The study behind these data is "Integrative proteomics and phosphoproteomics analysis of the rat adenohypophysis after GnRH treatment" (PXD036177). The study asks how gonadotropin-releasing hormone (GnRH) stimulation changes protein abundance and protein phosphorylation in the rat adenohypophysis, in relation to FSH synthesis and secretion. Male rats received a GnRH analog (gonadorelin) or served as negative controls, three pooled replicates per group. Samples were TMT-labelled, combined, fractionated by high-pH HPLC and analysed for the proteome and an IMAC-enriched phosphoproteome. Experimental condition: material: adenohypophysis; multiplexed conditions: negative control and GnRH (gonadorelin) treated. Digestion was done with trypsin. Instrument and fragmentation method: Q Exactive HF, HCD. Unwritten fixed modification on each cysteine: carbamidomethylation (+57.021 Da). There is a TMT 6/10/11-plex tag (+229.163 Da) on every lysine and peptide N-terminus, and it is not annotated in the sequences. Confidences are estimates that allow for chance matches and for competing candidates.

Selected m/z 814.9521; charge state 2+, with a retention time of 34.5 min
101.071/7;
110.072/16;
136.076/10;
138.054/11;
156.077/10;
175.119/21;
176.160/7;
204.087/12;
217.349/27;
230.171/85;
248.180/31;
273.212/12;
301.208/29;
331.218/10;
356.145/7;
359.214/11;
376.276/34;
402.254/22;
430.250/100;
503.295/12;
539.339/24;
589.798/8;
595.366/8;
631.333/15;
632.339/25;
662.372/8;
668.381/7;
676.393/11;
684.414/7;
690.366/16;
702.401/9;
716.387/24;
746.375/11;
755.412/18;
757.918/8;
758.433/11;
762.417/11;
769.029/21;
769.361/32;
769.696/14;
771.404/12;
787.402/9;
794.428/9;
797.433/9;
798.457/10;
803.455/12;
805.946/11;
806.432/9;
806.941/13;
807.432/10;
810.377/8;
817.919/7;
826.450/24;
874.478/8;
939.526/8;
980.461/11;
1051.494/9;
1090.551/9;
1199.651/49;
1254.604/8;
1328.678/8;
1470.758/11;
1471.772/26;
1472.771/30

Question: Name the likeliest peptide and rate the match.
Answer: AEPYIASEYK (99%)

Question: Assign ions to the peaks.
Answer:
* 136.08 = immonium Y
* 230.17 = cleaved tag
* 273.21 = a1
* 301.21 = b1
* 376.28 = y1
* 402.25 = a2
* 430.25 = b2
* 539.34 = y2
* 662.37 = a4
* 668.38 = y3
* 690.37 = b4
* 755.41 = y4
* 803.46 = b5
* 805.95 = precursor-18(2+)
* 806.43 = precursor-17(2+)
* 806.94 = precursor-17(2+) iso1
* 826.45 = y5
* 874.48 = b6
* 939.53 = y6
* 1090.55 = b8
* 1199.65 = y8
* 1328.68 = y9